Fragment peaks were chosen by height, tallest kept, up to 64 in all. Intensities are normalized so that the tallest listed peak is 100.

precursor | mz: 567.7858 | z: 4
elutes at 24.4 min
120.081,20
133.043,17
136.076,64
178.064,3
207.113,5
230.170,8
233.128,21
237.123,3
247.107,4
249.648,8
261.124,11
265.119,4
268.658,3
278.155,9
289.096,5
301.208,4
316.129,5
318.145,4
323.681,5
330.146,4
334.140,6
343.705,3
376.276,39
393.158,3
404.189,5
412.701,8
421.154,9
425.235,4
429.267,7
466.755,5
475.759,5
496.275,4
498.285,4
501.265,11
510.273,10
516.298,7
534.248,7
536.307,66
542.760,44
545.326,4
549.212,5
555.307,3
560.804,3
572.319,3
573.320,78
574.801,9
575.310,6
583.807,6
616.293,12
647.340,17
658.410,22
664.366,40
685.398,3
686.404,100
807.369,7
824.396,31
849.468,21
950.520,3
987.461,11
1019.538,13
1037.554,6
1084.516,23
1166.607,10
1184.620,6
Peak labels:
686.404 → b5
573.320 → b4
536.307 → y2
136.076 → imm Y
542.760 → y6++
664.366 → y3
376.276 → y1
824.396 → y4
1084.516 → y6
658.410 → a5
849.468 → b6
233.128 → PY-CO internal
120.081 → imm F
647.340 → y3-NH3
133.043 → imm C(cam)
1019.538 → b8-H2O
616.293 → y7++
261.124 → PY internal
987.461 → y5
1166.607 → b9-H2O
421.154 → PYC[Carbamidomethyl] internal
230.170 → intact tag
412.701 → y4++
516.298 → b3
807.369 → y4-NH3
534.248 → y6-NH3++
429.267 → b2
1037.554 → b8
1184.620 → b9
404.189 → y4-NH3++
289.096 → C[Carbamidomethyl]Q internal
549.212 → PYC[Carbamidomethyl]Q internal
265.119 → YT internal
545.326 → a4
301.208 → b1
247.107 → YT-H2O internal
498.285 → b3-H2O
555.307 → b4-H2O
268.658 → y2++
950.520 → b7
237.123 → YT-CO internal
Best candidate: [TMT6plex]-AQSGLYTSFPYC[Carbamidomethyl]QC[Carbamidomethyl]K[TMT6plex]
ID confidence: 99%
Modified residues: a TMT 6/10/11-plex tag on the N-terminus, carbamidomethylation on C12, carbamidomethylation on C14 and a TMT 6/10/11-plex tag on K15 | Molecular formula: C95[13C]8H156N22[15N]2O29S2 | Mass error: +0.9 ppm | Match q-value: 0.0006 | Precursor neutral mass: 2267.114 Da | Peptide ends: one end was not made by the enzyme

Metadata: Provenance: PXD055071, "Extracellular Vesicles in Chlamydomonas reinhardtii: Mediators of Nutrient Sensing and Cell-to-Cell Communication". The sample derives from Chlamydomonas reinhardtii. The sample: material: extracellular vesicles from culture medium. The digesting enzyme was trypsin. For these measurements the instrument was Orbitrap Fusion and fragmentation was done by HCD.